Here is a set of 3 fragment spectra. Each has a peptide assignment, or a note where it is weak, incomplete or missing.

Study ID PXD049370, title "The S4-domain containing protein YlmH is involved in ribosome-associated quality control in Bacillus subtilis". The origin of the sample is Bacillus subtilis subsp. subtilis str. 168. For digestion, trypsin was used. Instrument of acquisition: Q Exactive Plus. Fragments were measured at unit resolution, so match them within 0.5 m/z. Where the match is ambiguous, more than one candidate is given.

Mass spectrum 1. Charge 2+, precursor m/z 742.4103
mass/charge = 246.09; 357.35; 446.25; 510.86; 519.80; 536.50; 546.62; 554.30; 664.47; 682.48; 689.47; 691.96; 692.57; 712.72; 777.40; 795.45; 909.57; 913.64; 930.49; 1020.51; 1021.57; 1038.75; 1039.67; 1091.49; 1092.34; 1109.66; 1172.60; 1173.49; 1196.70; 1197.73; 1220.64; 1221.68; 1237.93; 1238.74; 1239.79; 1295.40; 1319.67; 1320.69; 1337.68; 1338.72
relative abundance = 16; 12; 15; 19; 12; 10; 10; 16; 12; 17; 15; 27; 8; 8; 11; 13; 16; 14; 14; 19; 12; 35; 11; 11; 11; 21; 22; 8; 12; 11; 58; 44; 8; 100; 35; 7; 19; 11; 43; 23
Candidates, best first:
- (ac)-LRLEQLNEAEVK - 85%
Molecular formula: C64H110N18O22
Precursor error: +1.2 ppm
Matched intensity: 80%
Bonds covered: 9 of 11
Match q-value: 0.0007
Species: Bacillus subtilis
Peak annotations:
m/z 246.09: y2
m/z 446.25: y4
m/z 689.47: y6
m/z 930.49: y8
m/z 1172.60: y10
m/z 554.30: b4
m/z 682.48: b5
m/z 795.45: b6
m/z 909.57: b7
m/z 1038.75: b8
m/z 519.80: b8(2+)
m/z 1109.66: b9
m/z 1238.74: b10
m/z 1337.68: b11
m/z 357.35: y3-18
m/z 536.50: b4-18
m/z 664.47: b5-18
m/z 777.40: b6-18
m/z 1020.51: b8-18
m/z 1091.49: b9-18
m/z 1220.64: b10-18
m/z 1319.67: b11-18
m/z 1039.67: b8 13C
m/z 1173.49: y10 13C
m/z 1221.68: b10-18 13C
m/z 1239.79: b10 13C
m/z 1338.72: b11 13C

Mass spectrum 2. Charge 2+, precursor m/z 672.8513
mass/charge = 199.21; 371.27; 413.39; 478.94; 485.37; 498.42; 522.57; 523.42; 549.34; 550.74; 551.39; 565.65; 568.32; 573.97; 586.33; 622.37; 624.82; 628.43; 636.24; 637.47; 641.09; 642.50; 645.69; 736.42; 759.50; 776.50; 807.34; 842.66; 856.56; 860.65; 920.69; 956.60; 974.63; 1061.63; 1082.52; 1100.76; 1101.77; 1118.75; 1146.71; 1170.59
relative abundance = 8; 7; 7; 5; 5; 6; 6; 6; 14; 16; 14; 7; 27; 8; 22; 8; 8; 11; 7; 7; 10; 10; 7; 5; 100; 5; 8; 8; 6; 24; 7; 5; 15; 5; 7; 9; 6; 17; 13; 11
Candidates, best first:
- (+26)-SLGSNTPINM(ox)IR - 85%
Precursor error: +1.0 ppm
Matched intensity: 56%
Bonds covered: 7 of 11
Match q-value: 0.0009
Species: Bacillus subtilis
Peak annotations:
m/z 549.34: y4
m/z 759.50: y6
m/z 860.65: y7
m/z 974.63: y8
m/z 1061.63: y9
m/z 1118.75: y10
m/z 371.27: b4
m/z 485.37: b5
m/z 586.33: b6
m/z 1170.59: b11
m/z 956.60: y8-18
m/z 478.94: y8-18(2+)
m/z 568.32: b6-18
m/z 199.21: a2

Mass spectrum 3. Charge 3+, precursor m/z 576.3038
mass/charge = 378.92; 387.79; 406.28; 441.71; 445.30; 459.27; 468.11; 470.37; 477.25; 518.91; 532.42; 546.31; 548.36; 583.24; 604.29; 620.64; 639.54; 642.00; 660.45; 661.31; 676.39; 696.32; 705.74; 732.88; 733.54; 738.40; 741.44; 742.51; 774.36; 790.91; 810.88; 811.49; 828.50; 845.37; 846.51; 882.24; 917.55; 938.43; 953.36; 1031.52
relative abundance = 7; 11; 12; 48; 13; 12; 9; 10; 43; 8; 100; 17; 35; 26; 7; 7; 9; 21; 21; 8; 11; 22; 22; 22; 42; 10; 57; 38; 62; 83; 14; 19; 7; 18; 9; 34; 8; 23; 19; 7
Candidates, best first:
- (ac)-LANEILDAANNTGAAVK - 70%
Peak annotations:
m/z 445.30: y5
m/z 546.31: y6
m/z 660.45: y7
m/z 774.36: y8
m/z 387.79: y8(2+)
m/z 845.37: y9
m/z 1031.52: y11
m/z 583.24: b5
m/z 696.32: b6
m/z 811.49: b7
m/z 406.28: b7(2+)
m/z 882.24: b8
m/z 441.71: b8(2+)
m/z 953.36: b9
m/z 477.25: b9(2+)
m/z 642.00: b12(2+)
m/z 705.74: b14(2+)
m/z 741.44: b15(2+)
m/z 790.91: b16(2+)
m/z 378.92: y8-18(2+)
m/z 828.50: y9-17
m/z 846.51: y9 13C